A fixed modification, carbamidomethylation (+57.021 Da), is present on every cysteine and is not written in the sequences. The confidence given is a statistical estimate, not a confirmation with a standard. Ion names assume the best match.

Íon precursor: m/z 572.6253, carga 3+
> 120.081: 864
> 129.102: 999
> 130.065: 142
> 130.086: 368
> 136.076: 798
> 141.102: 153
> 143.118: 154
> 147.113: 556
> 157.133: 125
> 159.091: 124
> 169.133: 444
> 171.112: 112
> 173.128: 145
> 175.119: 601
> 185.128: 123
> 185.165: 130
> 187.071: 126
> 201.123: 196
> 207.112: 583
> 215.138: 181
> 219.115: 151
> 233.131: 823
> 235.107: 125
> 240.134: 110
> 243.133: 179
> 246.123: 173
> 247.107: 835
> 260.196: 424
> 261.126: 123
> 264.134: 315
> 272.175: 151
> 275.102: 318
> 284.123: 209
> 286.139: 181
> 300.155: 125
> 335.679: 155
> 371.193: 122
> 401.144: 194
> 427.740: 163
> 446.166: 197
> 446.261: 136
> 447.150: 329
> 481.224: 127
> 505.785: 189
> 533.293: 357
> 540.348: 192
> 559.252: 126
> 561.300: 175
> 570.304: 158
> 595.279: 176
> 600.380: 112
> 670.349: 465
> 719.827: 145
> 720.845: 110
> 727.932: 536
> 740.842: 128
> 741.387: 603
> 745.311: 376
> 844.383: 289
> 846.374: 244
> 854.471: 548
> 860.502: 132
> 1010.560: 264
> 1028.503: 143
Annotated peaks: 147.113: y1, 260.196: y2, 446.261: y4, 533.293: y5, 670.349: y6, 335.679: y6^2+, 741.387: y7, 371.193: y7^2+, 854.471: y8, 427.740: y8^2+, 1010.560: y10, 505.785: y10^2+, 570.304: y11^2+, 129.102: y1-18, 130.086: y1-17, 561.300: y11-18^2+, 275.102: b2-17, 446.166: b4-18, 447.150: b4-17, 559.252: b5-18, 745.311: b7-18, 844.383: b8-18, 1028.503: b10-18, 719.827: b14-18^2+, 264.134: a2, 157.133: int(LA-28), 185.128: int(LA), 187.071: int(EG), 215.138: int(LE-28), 243.133: int(LE), 286.139: int(GDL), 300.155: int(LEG), 136.076: Imm-Y
Peptide call: QYGDLEGVLAHSGEIK
Confidence in the match: almost certain, 99%
Alternatives: none
Formula: C75H118N20O26 | Monoisotopic mass: 1714.8526 Da | Precursor error: +0.8 ppm | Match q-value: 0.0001 | Order not fixed by the main ion series: Q1-L5, G7-V8, G13-E14

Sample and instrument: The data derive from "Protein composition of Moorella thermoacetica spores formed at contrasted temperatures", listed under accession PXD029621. The sample comes from Moorella thermoacetica ATCC 39073. Enzyme: trypsin. Instrument: Exactive Plus, HCD.